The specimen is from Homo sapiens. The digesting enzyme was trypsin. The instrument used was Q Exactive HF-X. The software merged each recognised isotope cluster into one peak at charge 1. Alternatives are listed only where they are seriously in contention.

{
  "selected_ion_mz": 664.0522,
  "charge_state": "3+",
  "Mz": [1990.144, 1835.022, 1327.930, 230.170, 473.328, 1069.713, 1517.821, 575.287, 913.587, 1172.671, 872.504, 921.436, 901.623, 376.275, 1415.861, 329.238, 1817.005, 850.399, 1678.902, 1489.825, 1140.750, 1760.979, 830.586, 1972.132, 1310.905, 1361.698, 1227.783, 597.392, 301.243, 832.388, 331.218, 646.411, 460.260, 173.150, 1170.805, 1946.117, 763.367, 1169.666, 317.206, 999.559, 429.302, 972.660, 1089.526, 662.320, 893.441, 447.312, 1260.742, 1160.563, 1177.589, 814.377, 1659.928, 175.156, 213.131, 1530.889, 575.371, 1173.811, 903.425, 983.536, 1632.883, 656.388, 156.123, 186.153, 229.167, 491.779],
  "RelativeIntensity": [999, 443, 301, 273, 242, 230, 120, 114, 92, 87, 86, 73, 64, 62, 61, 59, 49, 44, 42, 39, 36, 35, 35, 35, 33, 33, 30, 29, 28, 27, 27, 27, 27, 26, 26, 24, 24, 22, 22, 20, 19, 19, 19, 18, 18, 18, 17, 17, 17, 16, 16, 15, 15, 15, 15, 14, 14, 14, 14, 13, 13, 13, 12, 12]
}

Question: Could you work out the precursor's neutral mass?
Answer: 1989.135 Da, which is the difference m/z − 1.00728 multiplied by 3.

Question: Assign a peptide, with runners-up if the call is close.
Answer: [TMT6plex]-TEN[Deamidated]STSAPAAK[TMT6plex]PK[TMT6plex] [99%]

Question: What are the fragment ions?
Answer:
376.275 → y(1)
473.328 → y(2)
830.586 → y(3)
901.623 → y(4)
972.660 → y(5)
1069.713 → y(6)
1140.750 → y(7)
1227.783 → y(8)
1415.861 → y(10)
1530.889 → y(11)
1659.928 → y(12)
331.218 → b(1)
460.260 → b(2)
575.287 → b(3)
662.320 → b(4)
763.367 → b(5)
850.399 → b(6)
921.436 → b(7)
1089.526 → b(9)
1160.563 → b(10)
1517.821 → b(11)
832.388 → b(6)-H2O
903.425 → b(7)-H2O
893.441 → a(7)
1489.825 → a(11)
1990.144 → precursor
597.392 → internal PAAK[TMT6plex]
230.170 → tag ion

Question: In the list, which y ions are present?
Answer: y1, y2, y3, y4, y5, y6, y7, y8, y10, y11 and y12.

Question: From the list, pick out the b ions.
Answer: b1, b2, b3, b4, b5, b6, b7, b9, b10 and b11.

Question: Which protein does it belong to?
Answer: Histone H1.0 (H1-0, P07305), residues 2 to 14.